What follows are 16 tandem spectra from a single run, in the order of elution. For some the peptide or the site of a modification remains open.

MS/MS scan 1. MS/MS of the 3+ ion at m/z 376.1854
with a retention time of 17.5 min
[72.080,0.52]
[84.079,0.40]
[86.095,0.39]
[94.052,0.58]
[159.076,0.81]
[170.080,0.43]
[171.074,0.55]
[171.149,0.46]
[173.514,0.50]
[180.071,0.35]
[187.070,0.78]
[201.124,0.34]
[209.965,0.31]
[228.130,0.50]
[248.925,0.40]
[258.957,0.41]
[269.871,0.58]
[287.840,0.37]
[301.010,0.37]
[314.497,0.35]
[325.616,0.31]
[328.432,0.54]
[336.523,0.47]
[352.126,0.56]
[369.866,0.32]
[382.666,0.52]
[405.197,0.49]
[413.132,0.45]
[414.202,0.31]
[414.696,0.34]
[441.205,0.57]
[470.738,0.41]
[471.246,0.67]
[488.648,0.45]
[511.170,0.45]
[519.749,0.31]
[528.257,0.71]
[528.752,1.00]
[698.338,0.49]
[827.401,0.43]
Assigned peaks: no assignments
Candidates, best first: no peptide assigned

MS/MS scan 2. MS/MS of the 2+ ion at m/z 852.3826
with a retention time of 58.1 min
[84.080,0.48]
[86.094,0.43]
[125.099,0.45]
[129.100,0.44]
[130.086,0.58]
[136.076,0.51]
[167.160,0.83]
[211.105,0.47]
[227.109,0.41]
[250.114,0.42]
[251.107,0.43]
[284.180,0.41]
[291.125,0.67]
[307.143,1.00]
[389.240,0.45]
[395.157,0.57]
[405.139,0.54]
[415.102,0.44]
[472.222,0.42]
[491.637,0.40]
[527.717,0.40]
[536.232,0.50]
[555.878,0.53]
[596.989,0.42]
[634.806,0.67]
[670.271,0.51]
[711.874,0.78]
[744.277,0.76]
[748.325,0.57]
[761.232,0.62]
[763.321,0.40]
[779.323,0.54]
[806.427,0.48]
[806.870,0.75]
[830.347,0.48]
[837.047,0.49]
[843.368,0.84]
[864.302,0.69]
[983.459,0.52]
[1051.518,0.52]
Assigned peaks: 84.08 imm(K-17); 86.09 imm(L/I); 130.09 y1-17; 136.08 imm(Y); 307.14 y2; 405.14 b4-18; 536.23 b5; 843.37 parent-18^2+
Candidates, best first: {"GSDYLADAPAAETLC[Carbamidomethyl]K plus a sodium ion in place of a proton (+21.982 Da), site not determined": "very low, 30%", "anything else": "moderate, 70%"}

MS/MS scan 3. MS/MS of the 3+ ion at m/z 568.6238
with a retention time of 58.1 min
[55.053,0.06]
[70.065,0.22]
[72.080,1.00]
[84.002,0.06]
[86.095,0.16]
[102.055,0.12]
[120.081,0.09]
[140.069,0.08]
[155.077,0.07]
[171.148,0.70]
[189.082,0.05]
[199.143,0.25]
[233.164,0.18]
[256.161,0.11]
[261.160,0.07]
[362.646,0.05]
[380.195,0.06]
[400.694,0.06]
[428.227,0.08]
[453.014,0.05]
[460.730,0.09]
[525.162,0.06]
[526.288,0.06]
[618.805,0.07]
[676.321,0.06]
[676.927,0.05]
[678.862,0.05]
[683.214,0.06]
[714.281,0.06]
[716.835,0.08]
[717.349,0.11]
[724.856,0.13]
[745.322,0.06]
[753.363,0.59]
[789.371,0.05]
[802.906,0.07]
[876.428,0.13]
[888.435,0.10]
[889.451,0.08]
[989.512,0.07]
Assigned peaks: 70.07 imm(P); 72.08 imm(V); 86.10 imm(L/I); 102.06 imm(E); 171.15 a2; 199.14 b2; 256.16 b3; 618.81 y11^2+; 676.32 y12^2+; 717.35 y6; 724.86 y13^2+; 753.36 y14^2+; 802.91 y15^2+; 888.44 b9
Candidates, best first: {"VVGPDGEVIVNGEEIR with a sodium ion in place of a proton (+21.982 Da) (unlocalised)": "low, 40%", "anything else": "low, 60%"}

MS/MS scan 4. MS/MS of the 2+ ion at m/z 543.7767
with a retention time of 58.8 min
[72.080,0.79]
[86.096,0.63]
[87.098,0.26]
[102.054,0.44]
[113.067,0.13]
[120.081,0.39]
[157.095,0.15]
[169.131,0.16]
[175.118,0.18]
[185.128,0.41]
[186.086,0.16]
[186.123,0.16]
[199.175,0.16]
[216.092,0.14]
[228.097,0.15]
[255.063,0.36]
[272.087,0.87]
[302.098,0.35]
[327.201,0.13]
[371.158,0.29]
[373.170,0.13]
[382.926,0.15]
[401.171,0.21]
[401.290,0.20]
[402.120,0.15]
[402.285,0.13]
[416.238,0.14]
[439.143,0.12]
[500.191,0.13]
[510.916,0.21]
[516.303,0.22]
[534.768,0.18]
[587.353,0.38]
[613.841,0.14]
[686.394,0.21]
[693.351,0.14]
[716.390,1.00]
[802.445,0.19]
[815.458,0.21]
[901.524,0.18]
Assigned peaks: 72.08 imm(V); 86.10 imm(L/I); 102.05 imm(E); 175.12 y1; 255.06 b2-17; 272.09 b2; 371.16 b3; 401.29 y3; 500.19 b4; 534.77 parent-18^2+; 587.35 y5; 716.39 y6; 815.46 y7
Candidates, best first: {"[Formyl]-NEVEADLIR": "high, 85%", "anything else": "very low, 15%"}

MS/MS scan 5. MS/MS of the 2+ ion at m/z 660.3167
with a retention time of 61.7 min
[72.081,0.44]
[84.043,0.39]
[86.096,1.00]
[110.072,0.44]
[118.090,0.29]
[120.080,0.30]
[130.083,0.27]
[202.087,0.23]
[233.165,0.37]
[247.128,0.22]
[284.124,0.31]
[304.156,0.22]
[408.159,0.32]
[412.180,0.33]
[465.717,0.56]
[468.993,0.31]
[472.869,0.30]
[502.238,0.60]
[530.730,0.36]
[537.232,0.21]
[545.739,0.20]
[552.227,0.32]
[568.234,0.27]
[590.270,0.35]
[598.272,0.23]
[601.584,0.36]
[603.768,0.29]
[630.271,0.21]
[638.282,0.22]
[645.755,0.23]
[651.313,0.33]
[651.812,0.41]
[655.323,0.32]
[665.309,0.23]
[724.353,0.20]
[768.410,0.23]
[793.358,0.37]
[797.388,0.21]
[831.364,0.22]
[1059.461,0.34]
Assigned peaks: 72.08 imm(V); 84.04 imm(E-18); 86.10 imm(L/I); 110.07 imm(H); 120.08 imm(F); 233.17 a2; 247.13 y2; 465.72 y8^2+; 552.23 y5; 603.77 y10^2+; 638.28 b5-17; 651.31 parent-18^2+; 651.81 parent-17^2+; 655.32 b5; 665.31 y6; 768.41 b6; 793.36 y7; 1059.46 y9
Candidates, best first: {"LFEHQLPDAEV and a sodium ion in place of a proton (+21.982 Da), position not fixed by the fragments": "high, 90%"}

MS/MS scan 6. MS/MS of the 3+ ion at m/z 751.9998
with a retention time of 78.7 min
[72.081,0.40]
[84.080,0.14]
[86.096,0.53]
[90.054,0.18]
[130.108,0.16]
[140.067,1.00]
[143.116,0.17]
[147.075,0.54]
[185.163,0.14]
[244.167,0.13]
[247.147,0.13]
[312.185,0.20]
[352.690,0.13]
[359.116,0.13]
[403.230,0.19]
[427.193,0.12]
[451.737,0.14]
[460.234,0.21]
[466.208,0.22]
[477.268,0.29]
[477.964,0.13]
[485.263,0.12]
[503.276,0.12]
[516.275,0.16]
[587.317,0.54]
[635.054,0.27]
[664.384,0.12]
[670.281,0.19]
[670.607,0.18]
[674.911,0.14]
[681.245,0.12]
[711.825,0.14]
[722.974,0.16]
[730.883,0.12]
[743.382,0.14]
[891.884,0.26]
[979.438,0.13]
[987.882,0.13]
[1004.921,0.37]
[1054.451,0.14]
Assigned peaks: 72.08 imm(V); 86.10 imm(L/I); 90.05 y1; 147.08 y2; 359.12 b4; 891.88 y16^2+; 1004.92 b18^2+; 1054.45 b19^2+
Candidates, best first: {"GGDELAELGELDEREEVEVGA, carrying a potassium ion in place of a proton (+37.956 Da) at an undetermined site": "low, 40%", "anything else": "low, 60%"}

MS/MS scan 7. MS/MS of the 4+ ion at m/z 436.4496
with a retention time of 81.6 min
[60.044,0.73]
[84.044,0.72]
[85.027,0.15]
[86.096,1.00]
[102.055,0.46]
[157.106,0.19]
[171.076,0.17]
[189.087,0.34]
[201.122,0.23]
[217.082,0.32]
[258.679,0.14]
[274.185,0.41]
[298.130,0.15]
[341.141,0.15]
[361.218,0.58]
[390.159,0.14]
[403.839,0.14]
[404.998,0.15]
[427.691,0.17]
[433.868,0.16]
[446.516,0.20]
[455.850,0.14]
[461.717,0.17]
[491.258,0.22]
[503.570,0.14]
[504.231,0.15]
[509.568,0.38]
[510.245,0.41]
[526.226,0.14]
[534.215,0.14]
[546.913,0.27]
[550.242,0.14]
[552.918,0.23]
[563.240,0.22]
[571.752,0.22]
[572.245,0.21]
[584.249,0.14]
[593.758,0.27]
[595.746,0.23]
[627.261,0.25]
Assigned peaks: no assignments
Candidates, best first: none found

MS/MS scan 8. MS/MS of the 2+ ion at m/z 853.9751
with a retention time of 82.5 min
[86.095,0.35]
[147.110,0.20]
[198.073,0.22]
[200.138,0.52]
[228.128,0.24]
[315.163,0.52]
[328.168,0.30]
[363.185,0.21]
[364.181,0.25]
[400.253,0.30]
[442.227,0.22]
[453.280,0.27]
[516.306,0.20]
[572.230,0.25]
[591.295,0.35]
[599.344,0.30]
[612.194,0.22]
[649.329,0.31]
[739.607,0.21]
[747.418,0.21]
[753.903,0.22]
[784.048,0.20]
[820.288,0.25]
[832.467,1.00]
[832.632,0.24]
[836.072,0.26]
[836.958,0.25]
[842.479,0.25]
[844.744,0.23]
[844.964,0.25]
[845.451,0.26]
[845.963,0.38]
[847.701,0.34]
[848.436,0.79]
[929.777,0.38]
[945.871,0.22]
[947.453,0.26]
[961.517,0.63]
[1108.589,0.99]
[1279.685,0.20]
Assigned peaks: 86.10 imm(L/I); 147.11 y1; 315.16 b3; 363.19 y3; 591.30 y5; 599.34 b5; 753.90 y13^2+; 842.48 b7-17; 844.96 parent-18^2+; 845.45 parent-17^2+; 848.44 y8; 961.52 y9; 1108.59 y10; 1279.69 y11
Candidates, best first: {"LSNIK[Carbamyl]FISLGEVSEK": "high, 90%"}

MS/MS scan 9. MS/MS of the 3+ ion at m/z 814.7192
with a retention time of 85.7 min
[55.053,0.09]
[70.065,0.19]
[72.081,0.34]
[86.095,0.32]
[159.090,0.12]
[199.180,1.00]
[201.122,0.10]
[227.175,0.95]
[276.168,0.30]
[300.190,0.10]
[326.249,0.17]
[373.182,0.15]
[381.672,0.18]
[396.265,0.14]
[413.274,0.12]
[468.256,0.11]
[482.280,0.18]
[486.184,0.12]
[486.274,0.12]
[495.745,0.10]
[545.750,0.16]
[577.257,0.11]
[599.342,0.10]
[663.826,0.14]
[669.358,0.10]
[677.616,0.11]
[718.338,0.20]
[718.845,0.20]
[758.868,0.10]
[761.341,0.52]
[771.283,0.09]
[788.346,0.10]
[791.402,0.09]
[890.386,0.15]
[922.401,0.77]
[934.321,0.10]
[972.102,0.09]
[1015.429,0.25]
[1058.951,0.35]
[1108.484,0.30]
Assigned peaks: 70.07 imm(P); 72.08 imm(V); 86.10 imm(L/I); 159.09 imm(W); 199.18 a2; 201.12 int. VT; 227.18 b2; 276.17 y2; 300.19 int. IVS; 326.25 b3; 373.18 y3-18; 413.27 b4; 486.18 int. PSADD; 545.75 y10^2+; 577.26 y5; 761.34 y7; 890.39 y8; 922.40 y17^2+; 1015.43 y18^2+; 1058.95 y19^2+; 1108.48 y20^2+
Candidates, best first: {"LIVSWPDEYGAVTVEPSADDTR, carrying a sodium ion in place of a proton (+21.982 Da) at an undetermined site": "low, 40%", "anything else": "low, 60%"}

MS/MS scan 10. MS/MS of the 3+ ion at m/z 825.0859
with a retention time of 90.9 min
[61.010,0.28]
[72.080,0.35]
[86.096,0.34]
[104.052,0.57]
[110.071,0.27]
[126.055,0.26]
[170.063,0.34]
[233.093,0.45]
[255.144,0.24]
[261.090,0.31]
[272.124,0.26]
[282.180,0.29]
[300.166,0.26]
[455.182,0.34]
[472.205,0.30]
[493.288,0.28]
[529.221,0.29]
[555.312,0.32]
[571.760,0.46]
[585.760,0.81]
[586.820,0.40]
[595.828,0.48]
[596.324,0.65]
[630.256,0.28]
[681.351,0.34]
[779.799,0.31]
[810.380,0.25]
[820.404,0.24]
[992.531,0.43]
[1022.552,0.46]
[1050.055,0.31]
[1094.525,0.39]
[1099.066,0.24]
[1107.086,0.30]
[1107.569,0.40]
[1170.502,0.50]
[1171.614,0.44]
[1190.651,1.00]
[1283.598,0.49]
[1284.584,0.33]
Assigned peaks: 86.10 imm(L/I); 104.05 imm(M); 110.07 imm(H); 233.09 a2; 261.09 b2; 282.18 int. IPA; 472.21 int. EDNI; 493.29 y3; 529.22 b9^2+; 585.76 b10^2+; 586.82 y10-18^2+; 595.83 y10^2+; 596.32 y10^2+ M+1; 992.53 y17^2+; 1022.55 y8; 1107.09 y19^2+; 1170.50 b10; 1171.61 y20^2+; 1190.65 y10; 1283.60 b11
Candidates, best first: {"MEDNITTDHIIPATSDILK[Carbamyl]FR": "low, 40%", "anything else": "low, 60%"}

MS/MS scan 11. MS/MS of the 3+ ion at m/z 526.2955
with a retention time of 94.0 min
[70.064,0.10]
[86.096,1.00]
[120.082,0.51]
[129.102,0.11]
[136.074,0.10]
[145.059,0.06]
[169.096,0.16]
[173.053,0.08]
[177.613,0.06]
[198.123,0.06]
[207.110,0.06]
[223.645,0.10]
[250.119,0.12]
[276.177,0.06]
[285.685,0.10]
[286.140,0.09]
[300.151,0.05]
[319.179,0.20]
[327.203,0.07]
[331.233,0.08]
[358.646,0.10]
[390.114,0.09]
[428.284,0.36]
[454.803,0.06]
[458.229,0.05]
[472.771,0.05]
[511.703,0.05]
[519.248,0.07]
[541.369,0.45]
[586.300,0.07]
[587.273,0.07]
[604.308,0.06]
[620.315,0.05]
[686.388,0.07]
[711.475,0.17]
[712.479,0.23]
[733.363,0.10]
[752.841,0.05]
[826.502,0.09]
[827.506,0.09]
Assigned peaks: 70.06 imm(P); 86.10 imm(L/I); 120.08 imm(F); 129.10 y1-18; 169.10 int. PA; 286.14 int. PTS; 319.18 b2; 331.23 y3; 428.28 y4; 541.37 y5; 586.30 b5-18; 604.31 b5; 711.48 y7; 733.36 b6-18; 826.50 y8; 827.51 y8 M+1
Candidates, best first: {"FK[Carbamyl]PTSFDGIIPALK": "moderate, 70%", "[Carbamyl]-FKPTSFDGIIPALK": "very low, 20%"}

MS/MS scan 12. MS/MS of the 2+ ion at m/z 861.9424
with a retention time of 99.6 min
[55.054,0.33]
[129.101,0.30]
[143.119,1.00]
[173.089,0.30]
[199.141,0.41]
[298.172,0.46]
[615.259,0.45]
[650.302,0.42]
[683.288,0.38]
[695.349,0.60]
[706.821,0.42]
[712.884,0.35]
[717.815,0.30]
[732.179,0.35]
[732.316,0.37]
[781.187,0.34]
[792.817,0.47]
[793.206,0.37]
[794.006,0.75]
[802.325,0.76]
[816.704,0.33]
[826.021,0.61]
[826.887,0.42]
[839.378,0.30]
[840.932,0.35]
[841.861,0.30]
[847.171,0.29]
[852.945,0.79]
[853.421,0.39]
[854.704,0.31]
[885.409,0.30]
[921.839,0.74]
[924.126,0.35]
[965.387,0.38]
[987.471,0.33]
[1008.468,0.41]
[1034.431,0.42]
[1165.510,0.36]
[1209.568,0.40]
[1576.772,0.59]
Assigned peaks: no assignments
Candidates, best first: not identified

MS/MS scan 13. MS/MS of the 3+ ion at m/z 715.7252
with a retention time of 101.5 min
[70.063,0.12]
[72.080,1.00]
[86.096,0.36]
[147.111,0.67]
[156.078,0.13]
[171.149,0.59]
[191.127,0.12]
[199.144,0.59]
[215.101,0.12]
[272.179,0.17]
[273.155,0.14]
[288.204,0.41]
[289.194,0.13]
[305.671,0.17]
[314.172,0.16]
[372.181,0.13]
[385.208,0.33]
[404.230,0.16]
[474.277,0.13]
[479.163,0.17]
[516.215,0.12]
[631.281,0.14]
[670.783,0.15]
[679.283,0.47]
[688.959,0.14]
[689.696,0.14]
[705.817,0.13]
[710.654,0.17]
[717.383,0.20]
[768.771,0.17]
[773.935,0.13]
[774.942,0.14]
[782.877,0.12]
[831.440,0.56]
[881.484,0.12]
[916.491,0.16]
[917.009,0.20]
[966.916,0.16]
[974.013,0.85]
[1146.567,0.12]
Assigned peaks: no assignments
Candidates, best first: unidentified

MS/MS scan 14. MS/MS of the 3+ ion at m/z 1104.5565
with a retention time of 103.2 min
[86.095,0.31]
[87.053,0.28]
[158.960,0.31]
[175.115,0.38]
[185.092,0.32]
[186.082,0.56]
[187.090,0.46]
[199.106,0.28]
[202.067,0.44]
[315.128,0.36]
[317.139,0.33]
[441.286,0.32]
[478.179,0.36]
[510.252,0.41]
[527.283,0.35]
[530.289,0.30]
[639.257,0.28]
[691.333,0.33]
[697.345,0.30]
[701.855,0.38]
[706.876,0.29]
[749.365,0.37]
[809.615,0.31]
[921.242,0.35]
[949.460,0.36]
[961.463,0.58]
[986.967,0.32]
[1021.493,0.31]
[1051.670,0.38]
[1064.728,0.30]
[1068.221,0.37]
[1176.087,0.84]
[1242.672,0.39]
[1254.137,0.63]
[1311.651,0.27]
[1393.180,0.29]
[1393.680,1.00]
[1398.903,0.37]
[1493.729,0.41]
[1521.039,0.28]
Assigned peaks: no assignments
Candidates, best first: not identified

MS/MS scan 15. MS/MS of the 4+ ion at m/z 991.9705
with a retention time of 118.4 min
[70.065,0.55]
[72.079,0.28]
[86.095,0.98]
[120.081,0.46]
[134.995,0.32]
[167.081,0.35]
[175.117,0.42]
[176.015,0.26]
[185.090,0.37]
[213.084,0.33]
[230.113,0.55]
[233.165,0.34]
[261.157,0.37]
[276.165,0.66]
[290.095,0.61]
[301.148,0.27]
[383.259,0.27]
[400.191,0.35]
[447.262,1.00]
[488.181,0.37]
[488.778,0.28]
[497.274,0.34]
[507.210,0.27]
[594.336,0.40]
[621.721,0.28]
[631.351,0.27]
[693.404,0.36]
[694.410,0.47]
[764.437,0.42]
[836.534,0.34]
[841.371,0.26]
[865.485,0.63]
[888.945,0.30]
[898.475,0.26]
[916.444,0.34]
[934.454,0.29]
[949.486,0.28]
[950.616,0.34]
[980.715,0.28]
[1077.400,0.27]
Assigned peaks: 70.07 imm(P); 72.08 imm(V); 86.10 imm(L/I); 120.08 imm(F); 167.08 int. SP-18; 175.12 y1; 185.09 int. SP; 213.08 int. PD; 230.11 int. QT; 233.17 a2; 261.16 b2; 276.17 y2; 290.10 int. SDS; 301.15 int. QTA; 447.26 y3; 488.18 int. PSMGD; 497.27 y8^2+; 594.34 y4; 631.35 b5; 693.40 y5; 764.44 y6; 865.49 y7; 888.95 y16-17^2+; 916.44 b8-18; 934.45 b8
Candidates, best first: {"LFEQLMTAGTGVSDSPSMGDFPDLGSMSLQTAVFK[Carbamyl]TR": "low, 40%", "anything else": "low, 60%"}

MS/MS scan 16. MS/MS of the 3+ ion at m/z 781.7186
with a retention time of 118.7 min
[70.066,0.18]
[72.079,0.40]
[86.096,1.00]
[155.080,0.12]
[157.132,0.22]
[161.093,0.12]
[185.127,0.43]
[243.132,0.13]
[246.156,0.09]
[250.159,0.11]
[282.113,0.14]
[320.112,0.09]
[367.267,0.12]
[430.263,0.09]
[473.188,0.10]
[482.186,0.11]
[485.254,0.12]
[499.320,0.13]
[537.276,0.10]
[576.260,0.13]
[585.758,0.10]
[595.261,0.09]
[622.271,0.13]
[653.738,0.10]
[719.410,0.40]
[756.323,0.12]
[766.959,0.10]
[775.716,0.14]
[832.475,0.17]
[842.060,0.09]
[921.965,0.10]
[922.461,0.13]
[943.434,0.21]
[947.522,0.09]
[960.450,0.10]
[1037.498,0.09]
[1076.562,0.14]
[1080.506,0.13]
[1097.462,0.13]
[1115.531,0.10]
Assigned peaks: 70.07 imm(P); 72.08 imm(V); 86.10 imm(L/I); 157.13 a2; 185.13 b2; 499.32 y5; 719.41 y7; 775.72 parent-18^3+; 943.43 y17^2+; 947.52 y9; 1076.56 y10; 1097.46 b10; 1115.53 y21^2+
Candidates, best first: {"LASSVEEVMEAVEDIGYPAAIK with a sodium ion in place of a proton (+21.982 Da) (unlocalised)": "low, 40%", "anything else": "low, 60%"}

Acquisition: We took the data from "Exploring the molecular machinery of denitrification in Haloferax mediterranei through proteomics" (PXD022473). In terms of species, the sample is from Haloferax mediterranei ATCC 33500. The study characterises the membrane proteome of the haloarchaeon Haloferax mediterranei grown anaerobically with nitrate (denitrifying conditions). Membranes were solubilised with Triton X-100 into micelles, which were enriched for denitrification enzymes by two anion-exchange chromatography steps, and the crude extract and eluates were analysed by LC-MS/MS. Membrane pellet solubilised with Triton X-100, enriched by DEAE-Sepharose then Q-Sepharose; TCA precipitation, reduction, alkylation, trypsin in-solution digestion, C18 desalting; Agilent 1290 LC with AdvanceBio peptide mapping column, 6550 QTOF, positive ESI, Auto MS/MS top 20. Experimental condition: strain: R-4 (ATCC 33500); material: membrane fraction (detergent micelles); genotype: wild type; treatment: anaerobic with 50 mM nitrate (denitrifying); time: 6 days anaerobic incubation; medium: 20% salt water with 0.5% yeast extract; extract: Triton X-100 solubilised membrane proteins; method: reversed-phase peptide LC, positive ESI QTOF, Auto MS/MS. Enzymatic digestion was performed using trypsin. Fragmentation | CID.